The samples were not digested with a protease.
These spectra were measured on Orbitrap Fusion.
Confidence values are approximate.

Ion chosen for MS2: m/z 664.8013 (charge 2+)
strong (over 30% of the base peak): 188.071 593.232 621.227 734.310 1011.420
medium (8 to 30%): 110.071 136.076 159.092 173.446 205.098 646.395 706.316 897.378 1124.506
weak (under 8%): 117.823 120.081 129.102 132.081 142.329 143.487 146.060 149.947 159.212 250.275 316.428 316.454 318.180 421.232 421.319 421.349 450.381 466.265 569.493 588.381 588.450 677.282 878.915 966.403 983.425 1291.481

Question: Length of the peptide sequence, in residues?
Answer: Number of residues: 10.

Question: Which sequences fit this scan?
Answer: [-17.0265]-QENEHIYNLW
Probability: 99%

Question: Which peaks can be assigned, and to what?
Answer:
- 621.227: b5
- 1011.420: b8
- 734.310: b6
- 593.232: a5
- 205.098: y1
- 897.378: b7
- 136.076: imm. Y
- 706.316: a6
- 159.092: imm. W
- 1124.506: b9
- 110.071: imm. H
- 983.425: a8
- 318.180: y2

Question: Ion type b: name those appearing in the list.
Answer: b5, b6, b7, b8 and b9.

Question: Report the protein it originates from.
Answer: PAT complex subunit CCDC47 (CCDC47, Q96A33), residues 199 to 208.